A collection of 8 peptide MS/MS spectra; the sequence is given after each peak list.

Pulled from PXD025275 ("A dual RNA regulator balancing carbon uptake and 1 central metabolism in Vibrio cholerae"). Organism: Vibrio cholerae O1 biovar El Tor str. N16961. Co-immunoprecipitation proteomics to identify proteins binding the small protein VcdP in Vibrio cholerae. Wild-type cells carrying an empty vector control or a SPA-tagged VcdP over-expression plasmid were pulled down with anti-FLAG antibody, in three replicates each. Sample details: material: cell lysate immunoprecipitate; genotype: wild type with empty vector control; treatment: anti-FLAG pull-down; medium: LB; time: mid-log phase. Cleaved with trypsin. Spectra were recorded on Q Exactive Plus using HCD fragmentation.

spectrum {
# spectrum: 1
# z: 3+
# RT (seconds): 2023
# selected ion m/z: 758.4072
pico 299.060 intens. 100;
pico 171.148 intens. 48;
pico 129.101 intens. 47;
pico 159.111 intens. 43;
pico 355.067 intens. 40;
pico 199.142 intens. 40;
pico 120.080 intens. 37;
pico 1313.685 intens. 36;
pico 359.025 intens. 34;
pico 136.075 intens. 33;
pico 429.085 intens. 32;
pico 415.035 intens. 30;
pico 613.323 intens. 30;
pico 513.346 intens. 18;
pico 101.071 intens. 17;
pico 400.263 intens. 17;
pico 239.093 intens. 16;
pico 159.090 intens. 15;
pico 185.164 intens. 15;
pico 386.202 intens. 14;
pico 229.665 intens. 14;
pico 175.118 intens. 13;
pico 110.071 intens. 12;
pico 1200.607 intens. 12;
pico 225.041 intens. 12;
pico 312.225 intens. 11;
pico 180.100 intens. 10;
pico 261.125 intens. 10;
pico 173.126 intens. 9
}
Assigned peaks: imm Q = 101.071 | a2+ = 171.148 | y1+ = 175.118 | b2+ = 199.142 | b3+ = 312.225 | y3+ = 400.263 | y4+ = 513.346 | y10+ = 1200.607 | y11+ = 1313.685
Peptide call: VVLM[Oxidation]SDTVVLDESQLDLPKR [highly likely, 90%]
Modifications: oxidation on M4
Matched intensity: 28%
Precursor neutral mass: 2272.200 Da

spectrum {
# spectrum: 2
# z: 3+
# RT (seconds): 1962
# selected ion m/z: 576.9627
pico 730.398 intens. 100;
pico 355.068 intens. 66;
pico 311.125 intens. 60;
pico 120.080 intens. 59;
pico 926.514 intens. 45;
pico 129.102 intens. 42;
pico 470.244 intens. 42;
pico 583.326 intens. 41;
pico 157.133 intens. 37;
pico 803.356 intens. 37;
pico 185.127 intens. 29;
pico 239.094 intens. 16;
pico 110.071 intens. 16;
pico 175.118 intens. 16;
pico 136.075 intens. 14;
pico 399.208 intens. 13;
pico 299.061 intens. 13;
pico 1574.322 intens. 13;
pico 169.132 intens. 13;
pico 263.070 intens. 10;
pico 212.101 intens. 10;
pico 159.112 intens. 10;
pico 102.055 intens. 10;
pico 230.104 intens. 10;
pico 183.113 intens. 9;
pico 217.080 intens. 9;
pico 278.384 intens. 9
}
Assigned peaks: imm E = 102.055 | imm H = 110.071 | imm F = 120.080 | a2+ = 157.133 | y1+ = 175.118 | b2+ = 185.127 | internal NP = 212.101 | internal M[Oxidation]D = 263.070 | y3+ = 399.208 | y4+ = 470.244 | y5+ = 583.326 | y6+ = 730.398 | b7+ = 803.356 | y8+ = 926.514
Peptide call: IAELM[Oxidation]DNPVFLASHR [almost certain, 99%]
Modifications: oxidation on M5
Matched intensity: 62%
Precursor neutral mass: 1727.866 Da

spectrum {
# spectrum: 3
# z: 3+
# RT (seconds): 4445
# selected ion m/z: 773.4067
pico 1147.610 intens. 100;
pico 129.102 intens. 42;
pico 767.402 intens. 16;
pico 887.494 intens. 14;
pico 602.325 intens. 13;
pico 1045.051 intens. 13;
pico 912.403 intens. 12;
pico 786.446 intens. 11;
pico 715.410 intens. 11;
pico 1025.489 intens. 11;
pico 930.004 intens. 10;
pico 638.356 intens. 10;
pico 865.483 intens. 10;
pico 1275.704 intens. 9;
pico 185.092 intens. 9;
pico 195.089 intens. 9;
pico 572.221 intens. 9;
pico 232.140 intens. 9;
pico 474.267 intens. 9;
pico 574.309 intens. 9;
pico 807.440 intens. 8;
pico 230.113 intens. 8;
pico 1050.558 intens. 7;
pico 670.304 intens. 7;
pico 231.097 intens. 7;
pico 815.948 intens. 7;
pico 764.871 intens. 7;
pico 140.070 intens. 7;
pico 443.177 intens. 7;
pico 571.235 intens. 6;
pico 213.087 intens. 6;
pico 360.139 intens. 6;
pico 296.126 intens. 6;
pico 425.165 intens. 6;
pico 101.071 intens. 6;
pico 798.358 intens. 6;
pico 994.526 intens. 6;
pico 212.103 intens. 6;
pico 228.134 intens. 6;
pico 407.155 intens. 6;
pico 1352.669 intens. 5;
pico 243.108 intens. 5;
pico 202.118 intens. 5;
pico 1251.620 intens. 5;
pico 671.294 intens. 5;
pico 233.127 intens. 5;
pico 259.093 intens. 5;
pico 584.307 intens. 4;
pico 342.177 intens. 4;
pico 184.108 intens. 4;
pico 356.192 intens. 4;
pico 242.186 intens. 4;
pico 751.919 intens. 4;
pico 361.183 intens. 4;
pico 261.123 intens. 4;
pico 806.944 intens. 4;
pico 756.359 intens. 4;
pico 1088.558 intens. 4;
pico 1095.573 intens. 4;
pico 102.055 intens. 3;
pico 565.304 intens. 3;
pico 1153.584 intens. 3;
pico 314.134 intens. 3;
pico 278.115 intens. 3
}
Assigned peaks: a1+ = 101.071 | imm E = 102.055 | a2+ = 202.118 | b2-H2O+ = 212.103 | b2-NH3+ = 213.087 | internal VQ = 228.134 | b2+ = 230.113 | internal TE = 231.097 | y2+ = 232.140 | internal PY-CO = 233.127 | internal LK = 242.186 | internal QN = 243.108 | internal EE = 259.093 | internal PY = 261.123 | b3-NH3+ = 314.134 | internal VQN = 342.177 | internal QNL = 356.192 | internal TEE = 360.139 | y3+ = 361.183 | b4-NH3+ = 443.177 | y4+ = 474.267 | y10-H2O++ = 565.304 | b5-H2O+ = 571.235 | b5-NH3+ = 572.221 | y10++ = 574.309 | y5+ = 602.325 | y11++ = 638.356 | b6-H2O+ = 670.304 | b6-NH3+ = 671.294 | y6+ = 715.410 | y13++ = 751.919 | precursor-H2O+++ = 767.402 | y7+ = 786.446 | b7-H2O+ = 798.358 | y14-H2O++ = 806.944 | y14-NH3++ = 807.440 | y14++ = 815.948 | y15++ = 865.483 | y8+ = 887.494 | b8-H2O+ = 912.403 | y16++ = 930.004 | y17++ = 994.526 | b9-H2O+ = 1025.489 | y18++ = 1045.051 | y9+ = 1050.558 | y19++ = 1095.573 | y10+ = 1147.610 | b10-H2O+ = 1153.584 | b11-NH3+ = 1251.620 | y11+ = 1275.704
Peptide call: QTTEEVQNLKPYTALQLEGR [almost certain, 99%]
Modifications: none
Matched intensity: 80%
Precursor neutral mass: 2317.198 Da

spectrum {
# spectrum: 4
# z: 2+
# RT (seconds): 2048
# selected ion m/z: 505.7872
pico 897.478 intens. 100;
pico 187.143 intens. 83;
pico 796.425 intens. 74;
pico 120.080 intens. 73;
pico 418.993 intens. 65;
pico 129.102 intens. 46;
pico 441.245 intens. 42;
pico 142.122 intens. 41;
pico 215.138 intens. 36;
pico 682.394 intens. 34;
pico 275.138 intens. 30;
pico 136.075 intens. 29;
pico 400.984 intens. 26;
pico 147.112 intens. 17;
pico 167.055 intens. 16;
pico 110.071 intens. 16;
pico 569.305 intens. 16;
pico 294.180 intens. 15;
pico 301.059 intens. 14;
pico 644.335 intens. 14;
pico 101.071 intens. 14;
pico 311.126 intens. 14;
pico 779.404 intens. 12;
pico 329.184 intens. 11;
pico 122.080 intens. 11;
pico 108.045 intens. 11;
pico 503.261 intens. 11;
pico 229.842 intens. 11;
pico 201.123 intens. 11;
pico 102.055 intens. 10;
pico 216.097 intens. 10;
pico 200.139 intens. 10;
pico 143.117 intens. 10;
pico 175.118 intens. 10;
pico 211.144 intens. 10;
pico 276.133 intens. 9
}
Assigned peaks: imm Q = 101.071 | imm F = 120.080 | y1-H2O+ = 129.102 | y1+ = 147.112 | a2+ = 187.143 | b2+ = 215.138 | internal TN = 216.097 | internal QF = 276.133 | y2+ = 294.180 | b3+ = 329.184 | y3+ = 441.245 | internal NLQF = 503.261 | y4+ = 569.305 | y5+ = 682.394 | y6-NH3+ = 779.404 | y6+ = 796.425 | y7+ = 897.478
Peptide call: ITNLQFFK [almost certain, 99%]
Modifications: none
Matched intensity: 63%
Precursor neutral mass: 1009.560 Da

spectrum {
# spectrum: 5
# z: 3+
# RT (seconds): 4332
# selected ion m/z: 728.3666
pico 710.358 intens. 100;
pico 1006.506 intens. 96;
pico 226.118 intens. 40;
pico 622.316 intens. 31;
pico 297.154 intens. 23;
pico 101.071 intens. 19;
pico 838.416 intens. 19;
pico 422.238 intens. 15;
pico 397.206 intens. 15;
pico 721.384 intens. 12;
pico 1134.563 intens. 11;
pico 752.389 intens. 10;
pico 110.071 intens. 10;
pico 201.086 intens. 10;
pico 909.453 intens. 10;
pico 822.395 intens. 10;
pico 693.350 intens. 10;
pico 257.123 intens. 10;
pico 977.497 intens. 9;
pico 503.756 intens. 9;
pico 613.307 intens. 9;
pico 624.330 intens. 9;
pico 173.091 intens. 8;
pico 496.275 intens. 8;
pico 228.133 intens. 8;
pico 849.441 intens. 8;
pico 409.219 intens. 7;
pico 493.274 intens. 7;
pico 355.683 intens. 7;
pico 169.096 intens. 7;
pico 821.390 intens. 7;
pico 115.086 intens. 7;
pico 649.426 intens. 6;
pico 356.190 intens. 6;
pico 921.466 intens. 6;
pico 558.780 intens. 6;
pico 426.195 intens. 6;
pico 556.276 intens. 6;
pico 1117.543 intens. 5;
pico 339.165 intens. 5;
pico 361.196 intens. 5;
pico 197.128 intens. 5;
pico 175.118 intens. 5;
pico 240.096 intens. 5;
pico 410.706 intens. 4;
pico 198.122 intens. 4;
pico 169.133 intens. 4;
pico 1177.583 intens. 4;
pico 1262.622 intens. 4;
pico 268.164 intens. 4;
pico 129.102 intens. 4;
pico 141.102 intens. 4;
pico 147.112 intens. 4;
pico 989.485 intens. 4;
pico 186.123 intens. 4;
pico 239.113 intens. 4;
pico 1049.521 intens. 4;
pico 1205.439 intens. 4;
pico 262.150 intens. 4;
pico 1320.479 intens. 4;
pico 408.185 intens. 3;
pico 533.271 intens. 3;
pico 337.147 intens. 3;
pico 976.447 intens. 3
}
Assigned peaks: imm Q = 101.071 | internal PA-CO = 141.102 | internal PA = 169.096 | internal PV-CO = 169.133 | a2+ = 173.091 | y1+ = 175.118 | internal PV = 197.128 | internal PQ-CO = 198.122 | b2+ = 201.086 | internal PQ = 226.118 | internal VQ = 228.133 | internal QQ = 257.123 | y2+ = 262.150 | internal PVA = 268.164 | internal QPA = 297.154 | y6++ = 355.683 | internal VQQ = 356.190 | internal PVAE = 397.206 | b4-H2O+ = 408.185 | y3+ = 409.219 | y7-H2O++ = 410.706 | internal PQPV = 422.238 | b4+ = 426.195 | internal PQPVA = 493.274 | internal PVAEV = 496.275 | y9++ = 503.756 | y10-H2O++ = 558.780 | y5+ = 613.307 | b6+ = 622.316 | internal PVAEVQ = 624.330 | b7+ = 693.350 | y6+ = 710.358 | y7-NH3+ = 821.390 | b8+ = 822.395 | y7+ = 838.416 | y8+ = 909.453 | b9+ = 921.466 | y9-NH3+ = 989.485 | y9+ = 1006.506 | b10+ = 1049.521 | y10-NH3+ = 1117.543 | y10+ = 1134.563 | b11+ = 1177.583 | y11+ = 1262.622
Peptide call: AEPQPVAEVQQPAQPGFFSR [almost certain, 99%]
Modifications: none
Matched intensity: 83%
Precursor neutral mass: 2182.078 Da

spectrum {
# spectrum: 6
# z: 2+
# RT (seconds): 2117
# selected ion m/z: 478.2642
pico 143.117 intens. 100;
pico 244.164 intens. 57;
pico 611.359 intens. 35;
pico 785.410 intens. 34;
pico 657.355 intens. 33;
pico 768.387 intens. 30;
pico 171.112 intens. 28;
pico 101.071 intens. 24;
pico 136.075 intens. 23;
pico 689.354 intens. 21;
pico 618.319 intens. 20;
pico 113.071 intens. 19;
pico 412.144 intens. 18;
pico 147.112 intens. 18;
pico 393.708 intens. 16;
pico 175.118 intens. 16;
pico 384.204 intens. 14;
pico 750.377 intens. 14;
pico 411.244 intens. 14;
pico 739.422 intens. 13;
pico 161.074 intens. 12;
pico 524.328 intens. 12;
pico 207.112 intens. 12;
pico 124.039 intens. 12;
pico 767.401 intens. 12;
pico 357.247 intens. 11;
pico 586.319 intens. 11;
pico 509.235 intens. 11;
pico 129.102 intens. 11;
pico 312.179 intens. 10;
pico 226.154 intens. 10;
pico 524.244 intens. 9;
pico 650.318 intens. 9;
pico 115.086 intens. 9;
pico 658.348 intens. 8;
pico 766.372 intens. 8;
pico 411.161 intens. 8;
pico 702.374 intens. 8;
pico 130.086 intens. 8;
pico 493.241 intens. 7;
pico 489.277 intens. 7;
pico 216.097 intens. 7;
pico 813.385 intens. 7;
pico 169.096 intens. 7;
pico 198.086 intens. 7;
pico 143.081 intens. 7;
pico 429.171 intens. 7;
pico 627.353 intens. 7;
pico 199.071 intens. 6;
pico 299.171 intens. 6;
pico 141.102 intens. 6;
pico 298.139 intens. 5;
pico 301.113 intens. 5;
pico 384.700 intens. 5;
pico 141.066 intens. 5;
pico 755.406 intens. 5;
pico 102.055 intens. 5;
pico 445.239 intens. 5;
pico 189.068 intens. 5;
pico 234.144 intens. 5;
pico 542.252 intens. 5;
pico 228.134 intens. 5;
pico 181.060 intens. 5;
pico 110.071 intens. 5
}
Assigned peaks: imm Q = 101.071 | y1-H2O+ = 129.102 | y1-NH3+ = 130.086 | a2+ = 143.117 | y1+ = 147.112 | b2+ = 171.112 | y2-H2O+ = 226.154 | internal VQ = 228.134 | y2+ = 244.164 | b3+ = 299.171 | internal AND = 301.113 | y3+ = 357.247 | y7-H2O++ = 384.204 | y7-NH3++ = 384.700 | internal QAND = 429.171 | y5+ = 586.319 | y6+ = 657.355 | y7-H2O+ = 767.401 | y7-NH3+ = 768.387 | y7+ = 785.410
Peptide call: AVQANDLPK [almost certain, 99%]
Modifications: none
Matched intensity: 48%
Precursor neutral mass: 954.514 Da

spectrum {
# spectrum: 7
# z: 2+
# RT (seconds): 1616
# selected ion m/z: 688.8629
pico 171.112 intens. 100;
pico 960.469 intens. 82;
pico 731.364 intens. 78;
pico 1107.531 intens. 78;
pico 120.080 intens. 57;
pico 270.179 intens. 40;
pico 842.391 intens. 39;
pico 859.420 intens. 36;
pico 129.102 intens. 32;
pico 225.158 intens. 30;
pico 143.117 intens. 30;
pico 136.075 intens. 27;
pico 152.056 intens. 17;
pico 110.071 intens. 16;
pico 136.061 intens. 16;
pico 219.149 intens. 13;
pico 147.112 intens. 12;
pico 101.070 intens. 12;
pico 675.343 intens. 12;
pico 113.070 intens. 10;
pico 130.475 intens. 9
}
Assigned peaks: imm Q = 101.070 | imm F = 120.080 | y1-H2O+ = 129.102 | a2+ = 143.117 | y1+ = 147.112 | b2+ = 171.112 | b3+ = 270.179 | y8+ = 731.364 | y9-NH3+ = 842.391 | y9+ = 859.420 | y10+ = 960.469 | y11+ = 1107.531
Peptide call: VAVFTQGANAEAAK [highly likely, 90%]
Modifications: none
Matched intensity: 80%
Precursor neutral mass: 1375.711 Da

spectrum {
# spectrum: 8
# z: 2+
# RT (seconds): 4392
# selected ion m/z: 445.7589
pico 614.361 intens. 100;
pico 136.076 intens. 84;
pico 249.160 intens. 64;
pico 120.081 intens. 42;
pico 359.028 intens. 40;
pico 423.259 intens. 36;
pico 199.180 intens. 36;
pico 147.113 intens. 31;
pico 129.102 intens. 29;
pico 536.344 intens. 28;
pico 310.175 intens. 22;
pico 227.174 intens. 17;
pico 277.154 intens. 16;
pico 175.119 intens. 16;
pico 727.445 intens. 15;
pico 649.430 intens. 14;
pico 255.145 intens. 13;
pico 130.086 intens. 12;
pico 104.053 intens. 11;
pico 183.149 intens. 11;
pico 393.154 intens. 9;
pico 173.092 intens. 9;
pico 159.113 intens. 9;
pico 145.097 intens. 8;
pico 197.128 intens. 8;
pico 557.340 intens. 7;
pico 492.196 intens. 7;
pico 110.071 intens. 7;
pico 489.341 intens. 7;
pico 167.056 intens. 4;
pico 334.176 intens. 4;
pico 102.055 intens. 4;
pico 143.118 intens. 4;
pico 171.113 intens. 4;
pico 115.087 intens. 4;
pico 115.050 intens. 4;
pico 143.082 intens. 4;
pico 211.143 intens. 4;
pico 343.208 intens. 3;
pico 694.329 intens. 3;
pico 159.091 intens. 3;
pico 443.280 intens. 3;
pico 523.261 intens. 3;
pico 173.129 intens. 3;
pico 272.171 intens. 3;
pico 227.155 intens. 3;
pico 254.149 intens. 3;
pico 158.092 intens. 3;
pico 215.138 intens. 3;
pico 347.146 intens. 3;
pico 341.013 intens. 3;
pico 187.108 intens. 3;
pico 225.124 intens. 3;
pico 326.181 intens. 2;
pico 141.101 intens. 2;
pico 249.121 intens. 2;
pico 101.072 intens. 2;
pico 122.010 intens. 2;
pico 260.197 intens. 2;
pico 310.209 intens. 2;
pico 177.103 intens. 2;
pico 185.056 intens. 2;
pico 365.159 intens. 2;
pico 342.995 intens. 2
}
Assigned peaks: imm Y = 136.076 | internal LG-CO = 143.118 | internal TA-CO = 145.097 | y1-NH3+ = 158.092 | internal LG = 171.113 | internal TA = 173.092 | y1+ = 175.119 | internal LT-H2O = 197.128 | internal LT = 215.138 | a2+ = 249.160 | y2-NH3+ = 255.145 | y2+ = 272.171 | b2+ = 277.154 | y3-NH3+ = 326.181 | b3+ = 334.176 | y3+ = 343.208 | y5+ = 557.340 | y6+ = 614.361 | y7+ = 727.445
Peptide call: YLGLTAPR [almost certain, 99%]
Modifications: none
Matched intensity: 45%
Precursor neutral mass: 889.503 Da